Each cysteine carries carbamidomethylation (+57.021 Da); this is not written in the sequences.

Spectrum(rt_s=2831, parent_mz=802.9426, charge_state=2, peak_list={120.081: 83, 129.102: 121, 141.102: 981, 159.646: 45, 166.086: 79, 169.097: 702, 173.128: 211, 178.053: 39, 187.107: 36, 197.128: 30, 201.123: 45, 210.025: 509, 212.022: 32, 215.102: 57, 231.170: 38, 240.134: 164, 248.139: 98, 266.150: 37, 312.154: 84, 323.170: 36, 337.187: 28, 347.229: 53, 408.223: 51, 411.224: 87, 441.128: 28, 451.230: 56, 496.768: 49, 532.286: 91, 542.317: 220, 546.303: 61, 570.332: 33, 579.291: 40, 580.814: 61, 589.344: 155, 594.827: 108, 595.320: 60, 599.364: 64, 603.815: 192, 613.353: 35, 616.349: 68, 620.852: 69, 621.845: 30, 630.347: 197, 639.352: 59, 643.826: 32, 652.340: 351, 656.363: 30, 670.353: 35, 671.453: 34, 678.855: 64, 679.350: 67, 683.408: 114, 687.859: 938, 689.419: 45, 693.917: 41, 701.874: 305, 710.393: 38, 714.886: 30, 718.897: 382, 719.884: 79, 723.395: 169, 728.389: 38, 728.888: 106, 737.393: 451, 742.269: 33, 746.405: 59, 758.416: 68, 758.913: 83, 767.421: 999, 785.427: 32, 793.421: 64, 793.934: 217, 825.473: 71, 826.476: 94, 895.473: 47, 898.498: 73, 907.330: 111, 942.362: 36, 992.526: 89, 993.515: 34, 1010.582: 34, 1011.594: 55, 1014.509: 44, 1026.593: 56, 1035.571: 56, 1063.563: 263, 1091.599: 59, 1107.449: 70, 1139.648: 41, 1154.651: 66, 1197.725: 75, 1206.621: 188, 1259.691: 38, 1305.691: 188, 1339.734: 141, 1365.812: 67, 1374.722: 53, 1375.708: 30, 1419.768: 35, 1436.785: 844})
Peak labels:
141.10	a2
169.10	b2
187.11	internal VD-CO
197.13	internal PV
215.10	internal VD
231.17	y2
248.14	b3-H2O
266.15	b3
312.15	internal PVD
323.17	b4
411.22	internal PVDV
451.23	b5
496.77	b9(2+)
532.29	b10(2+)
542.32	y5
579.29	b6
580.81	b11(2+)
613.35	y6
630.35	b12(2+)
678.86	b13-H2O(2+)
679.35	b13-NH3(2+)
687.86	b13(2+)
718.90	y13(2+)
728.39	b14-H2O(2+)
737.39	b14(2+)
758.42	y14-H2O(2+)
758.91	y14-NH3(2+)
767.42	y14(2+)
793.93	prec-H2O(2+)
898.50	y8
992.53	b9
1026.59	y9
1035.57	a10
1063.56	b10
1154.65	y10
1259.69	b12
1339.73	y12
1374.72	b13
1419.77	y13-NH3
1436.79	y13
Sequence: APPGQQKREAPVDVL - 0.99
Modified residues: none
Formula: C70H117N21O22
Calculated monoisotopic mass: 1603.8682 Da
Matched intensity: 60%
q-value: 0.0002
Observed mass: 1603.871 Da
Order not shown by the fragments: R8-E9

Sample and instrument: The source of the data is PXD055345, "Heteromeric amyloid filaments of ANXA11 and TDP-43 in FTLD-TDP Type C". Sampled organism(s): Homo sapiens. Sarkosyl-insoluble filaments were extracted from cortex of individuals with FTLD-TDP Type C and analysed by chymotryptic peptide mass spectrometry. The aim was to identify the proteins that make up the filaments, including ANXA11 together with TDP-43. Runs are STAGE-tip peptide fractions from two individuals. The sample: material: prefrontal cortex, sarkosyl-insoluble filament extract; clinical group: FTLD-TDP type C; extract: sarkosyl-insoluble, chymotrypsin digest; fraction: 2. Cleaved with chymotrypsin. The instrument was Q Exactive Plus, and the fragmentation method was HCD.